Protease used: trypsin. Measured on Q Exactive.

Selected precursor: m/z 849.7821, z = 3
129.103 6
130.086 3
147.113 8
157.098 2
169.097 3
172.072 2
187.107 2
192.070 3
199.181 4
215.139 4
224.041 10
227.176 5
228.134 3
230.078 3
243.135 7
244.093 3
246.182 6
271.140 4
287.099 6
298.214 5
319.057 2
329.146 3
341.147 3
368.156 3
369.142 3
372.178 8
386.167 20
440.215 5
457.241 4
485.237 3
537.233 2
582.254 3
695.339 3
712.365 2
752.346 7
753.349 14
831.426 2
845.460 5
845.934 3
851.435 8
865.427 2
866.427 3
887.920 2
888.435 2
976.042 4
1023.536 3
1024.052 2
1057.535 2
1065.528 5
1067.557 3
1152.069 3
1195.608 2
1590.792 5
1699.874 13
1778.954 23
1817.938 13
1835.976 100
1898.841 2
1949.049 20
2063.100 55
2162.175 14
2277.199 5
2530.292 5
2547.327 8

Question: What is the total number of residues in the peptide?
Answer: It has 24 residues.

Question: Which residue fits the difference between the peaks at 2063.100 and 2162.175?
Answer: A difference of 99.075 is observed; it matches valine (V), residue mass 99.068.

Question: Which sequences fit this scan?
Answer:
1. VGNDVNIGPFAHIRPDSVIGNEVK, probability 99%

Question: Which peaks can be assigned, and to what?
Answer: 147.113 = y1 +K | 246.182 = y2 +V | 845.460 = y8 | 1778.954 = y16 | 1835.976 = y17 +G | 1949.049 = y18 +I | 2063.100 = y19 +N | 2162.175 = y20 +V | 2277.199 = y21 +D | 157.098 = b2 +VG | 271.140 = b3 +N | 386.167 = b4 +D | 485.237 = b5 +V | 712.365 = b7 +NI | 866.427 = b9 +GP | 130.086 = y1-NH3 | 1023.536 = y19-NH3^2 | 368.156 = b4-H2O | 369.142 = b4-NH3 | 582.254 = b6-NH3 | 695.339 = b7-NH3 | 752.346 = b8-NH3 | 129.103 = a2 | 457.241 = a5 | 2547.327 = prec | 169.097 = int(SV-H2O) | 172.072 = int(GN) | 187.107 = int(SV) | 228.134 = int(NI) | 230.078 = int(ND) | 244.093 = int(NE) | 287.099 = int(GND) | 329.146 = int(NDV)

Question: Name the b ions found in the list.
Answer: b2, b3, b4, b5, b7 and b9.

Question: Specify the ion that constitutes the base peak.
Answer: m/z 1835.976 represents y17, namely the last 17 residues (GPFAHIRPDSVIGNEVK), charge 1+.